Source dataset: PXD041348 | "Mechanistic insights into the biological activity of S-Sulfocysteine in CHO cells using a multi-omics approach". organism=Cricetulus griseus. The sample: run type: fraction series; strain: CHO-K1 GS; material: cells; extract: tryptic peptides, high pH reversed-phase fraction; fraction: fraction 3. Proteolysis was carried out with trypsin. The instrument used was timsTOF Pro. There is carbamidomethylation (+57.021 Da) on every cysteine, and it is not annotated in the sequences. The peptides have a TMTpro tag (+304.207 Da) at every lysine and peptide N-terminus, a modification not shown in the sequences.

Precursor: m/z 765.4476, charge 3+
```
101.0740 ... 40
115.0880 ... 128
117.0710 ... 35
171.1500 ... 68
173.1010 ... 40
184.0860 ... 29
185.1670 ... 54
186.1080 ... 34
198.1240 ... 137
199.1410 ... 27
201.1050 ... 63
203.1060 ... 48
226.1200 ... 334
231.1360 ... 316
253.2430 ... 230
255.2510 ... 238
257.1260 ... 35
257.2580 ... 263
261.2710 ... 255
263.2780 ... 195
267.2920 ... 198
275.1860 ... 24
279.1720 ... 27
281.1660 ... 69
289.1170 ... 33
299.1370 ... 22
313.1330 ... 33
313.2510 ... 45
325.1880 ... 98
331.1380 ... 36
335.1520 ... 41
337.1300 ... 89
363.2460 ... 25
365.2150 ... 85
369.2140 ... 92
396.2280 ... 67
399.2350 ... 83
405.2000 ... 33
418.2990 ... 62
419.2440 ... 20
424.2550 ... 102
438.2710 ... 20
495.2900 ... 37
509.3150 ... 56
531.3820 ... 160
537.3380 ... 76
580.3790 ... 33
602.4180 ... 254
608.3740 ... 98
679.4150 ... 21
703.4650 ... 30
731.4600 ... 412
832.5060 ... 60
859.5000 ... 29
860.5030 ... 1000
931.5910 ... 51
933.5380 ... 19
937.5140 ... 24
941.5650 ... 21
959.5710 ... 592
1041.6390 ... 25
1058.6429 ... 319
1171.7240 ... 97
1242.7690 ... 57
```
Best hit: LLAEEVVLAPQVVLAQGGSP (confidence 0.99)
Molecular formula: C98[13C]7H177N23[15N]2O31
Calculated monoisotopic mass: 2293.3218 Da
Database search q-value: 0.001
Peptide ends: one end was not made by the enzyme
Identified fragments: 418.30: b1; 531.38: b2; 602.42: b3; 731.46: b4; 860.50: b5; 959.57: b6; 1058.64: b7; 1171.72: b8; 1242.77: b9; 299.14: y4-H2O; 937.51: y10-H2O; 941.57: b6-H2O; 703.47: a4; 832.51: a5; 198.12: internal PQ-CO; 226.12: internal PQ; 257.13: internal AQG; 325.19: internal PQV; 424.26: internal PQVV; 537.34: internal PQVVL; 608.37: internal PQVVLA